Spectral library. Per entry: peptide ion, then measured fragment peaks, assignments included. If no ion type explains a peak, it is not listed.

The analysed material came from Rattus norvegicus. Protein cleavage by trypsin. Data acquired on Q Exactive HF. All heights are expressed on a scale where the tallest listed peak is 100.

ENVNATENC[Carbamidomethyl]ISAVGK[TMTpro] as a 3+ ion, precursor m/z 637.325
508.342; 100 y2
607.410; 33 y3
765.479; 31 y5
451.320; 18 y1
244.093; 14 b2
678.447; 13 y4
1032.405; 10 b9
226.082; 10 b2-H2O
510.231; 8 b5-H2O
528.242; 7 b5
305.214; 6 tag ion
325.151; 6 b3-H2O
758.331; 5 b7
629.289; 4 b6
872.373; 4 b8
439.194; 4 b4-H2O
611.279; 4 b6-H2O
1015.382; 4 b9-NH3
1014.395; 4 b9-H2O
Chance of being right: 99%

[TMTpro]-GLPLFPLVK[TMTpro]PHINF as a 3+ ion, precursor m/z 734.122
685.457; 100 b4
832.525; 96 b5
475.320; 95 b2
120.081; 74 Imm-F
1574.032; 70 b9
235.119; 56 PH internal
742.515; 56 PLVK[TMTpro] internal
627.325; 41 y5
305.214; 24 tag ion
1368.832; 24 y9
804.530; 19 a5
572.373; 18 b3
362.236; 18 b1
657.462; 15 a4
976.626; 15 PLVK[TMTpro]PH internal
447.325; 14 a2
211.144; 14 LP internal
1059.625; 13 y6
110.071; 13 Imm-H
348.203; 13 PHI internal
183.149; 13 LP-CO internal
207.124; 12 PH-CO internal
530.272; 12 y4
530.362; 12 K[TMTpro]P internal
1042.666; 11 b7
1546.037; 10 a9
2200.353; 10 parent
1141.735; 9 b8
532.378; 9 VK[TMTpro] internal
1808.146; 8 b11
251.150; 8 HI internal
Chance of being right: 99%

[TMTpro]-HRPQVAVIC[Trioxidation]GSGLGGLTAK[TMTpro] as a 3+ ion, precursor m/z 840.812
1092.660; 100 b7
1205.744; 69 b8
993.592; 55 b6
850.532; 33 y6
1164.692; 28 y10
1064.665; 25 a7
894.559; 24 a5
451.320; 24 y1
623.405; 22 y3
1680.922; 19 y15-NH3
922.555; 18 b5
598.375; 17 b2
522.357; 16 y2
1020.637; 15 y8
793.511; 12 y5
965.597; 9 a6
1177.749; 9 a8
1107.671; 9 y9
823.486; 7 b4
736.489; 6 y4
305.214; 6 tag ion
963.617; 5 y7
442.273; 4 b1
110.071; 4 Imm-H
1146.682; 4 y10-H2O
976.565; 4 b6-NH3
1315.687; 4 y11
2520.413; 4 parent
1557.811; 4 b12
Chance of being right: 90%

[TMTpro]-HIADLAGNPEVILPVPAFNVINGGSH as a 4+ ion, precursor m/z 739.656
1096.606; 100 b8
1322.702; 58 b10
1112.548; 30 y11
982.564; 26 b7
1305.675; 23 b10-NH3
741.421; 21 b4
1421.770; 21 b11
925.542; 19 b6
854.505; 15 b5
1308.670; 14 y13
227.103; 14 PE internal
1068.612; 14 a8
326.171; 10 PEV internal
1193.659; 8 b9
584.279; 8 y6
471.194; 8 y5
1404.744; 7 b11-NH3
1294.708; 7 a10
944.458; 6 y9
529.277; 6 PAFNV internal
169.097; 5 PA internal
797.389; 5 y8
156.077; 5 y1
430.209; 5 PAFN internal
442.273; 5 b1
826.510; 4 a5
1534.854; 4 b12
555.357; 4 b2
141.102; 4 PA-CO internal
199.108; 4 PE-CO internal
626.394; 4 b3
1393.777; 4 a11
1095.523; 3 y11-NH3
1015.496; 3 y10
357.152; 3 y4
683.347; 3 y7
Chance of being right: 99%

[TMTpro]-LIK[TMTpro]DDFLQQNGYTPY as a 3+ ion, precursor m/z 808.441
279.134; 100 y2
1340.809; 69 b6
1453.893; 66 b7
1193.740; 58 b5
1581.953; 57 b8
1078.713; 28 b4
136.076; 23 Imm-Y
120.081; 21 Imm-F
1824.052; 16 b10
418.299; 16 b1
1425.899; 14 a7
380.182; 12 y3
1553.957; 12 a8
1312.813; 11 a6
305.215; 10 tag ion
963.686; 8 b3
1863.051; 7 b11-H2O
531.383; 7 b2
Chance of being right: 99%